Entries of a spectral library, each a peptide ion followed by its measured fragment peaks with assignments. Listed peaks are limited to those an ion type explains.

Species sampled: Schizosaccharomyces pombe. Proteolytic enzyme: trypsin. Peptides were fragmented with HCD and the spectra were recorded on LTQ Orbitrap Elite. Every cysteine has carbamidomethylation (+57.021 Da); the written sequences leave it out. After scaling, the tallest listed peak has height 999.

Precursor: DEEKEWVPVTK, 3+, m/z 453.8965
129.102	78	y1-18
147.112	53	y1
159.092	76	Imm-W
217.082	144	a2
222.644	405	y4^2
245.076	86	b2
248.161	254	y2
298.175	45	int(PVT)
347.226	87	y3
409.172	72	b6^2
426.268	56	y4-18
444.281	999	y4
493.787	38	y8^2
543.346	46	y5
558.304	73	y9^2
573.268	44	int(EKEW)
631.258	96	b5
799.319	37	b6-18
817.337	423	b6
916.394	82	b7
Posterior probability: 99%